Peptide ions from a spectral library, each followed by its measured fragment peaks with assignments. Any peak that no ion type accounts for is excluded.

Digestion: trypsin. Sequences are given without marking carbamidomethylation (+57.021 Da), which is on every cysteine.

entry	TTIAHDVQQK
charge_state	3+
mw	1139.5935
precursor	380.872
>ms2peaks
825.418 [7] (y7)
754.385 [7] (y6)
617.328 [29] (y5)
502.299 [7] (y4)
469.753 [6] (y8++)
413.214 [19] (y7++)
386.202 [7] (y3-NH3)
377.696 [46] (y6++)
324.129 [6] (int(AHD))
322.189 [6] (int(IAH))
258.145 [7] (y2-NH3)
203.102 [6] (b2)
175.108 [16] (a2)
147.113 [32] (y1)
130.086 [56] (y1-NH3)
129.102 [100] (y1-H2O)
110.072 [51] (immonium H)
101.071 [17] (immonium Q)
//
P(correct): 0.99

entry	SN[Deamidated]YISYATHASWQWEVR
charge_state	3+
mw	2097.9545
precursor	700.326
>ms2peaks
1299.625 [19] (y10)
1198.575 [32] (y9)
1061.515 [62] (y8)
990.477 [51] (y7)
903.450 [17] (y6)
867.421 [28] (y14++)
810.879 [54] (y13++)
801.875 [16] (y13-H2O++)
767.865 [13] (y12++ M+1)
767.366 [12] (y12++)
717.364 [17] (y5)
685.832 [11] (y11++)
650.317 [16] (y10++)
599.791 [28] (y9++)
591.279 [5] (y9-NH3++)
589.309 [18] (y4)
403.229 [4] (y3)
366.129 [27] (b3)
338.134 [53] (a3)
322.139 [11] (int(SYA))
310.151 [7] (int(ATH))
279.097 [5] (int(N[Deamidated]Y))
274.187 [22] (y2)
251.102 [34] (int(SY))
235.108 [4] (int(YA))
223.107 [11] (int(SY-CO))
203.066 [27] (b2)
201.123 [10] (int(IS))
175.119 [13] (y1)
173.129 [8] (int(IS-CO))
159.092 [7] (immonium W)
136.076 [100] (immonium Y)
110.071 [20] (immonium H)
//
P(correct): 0.95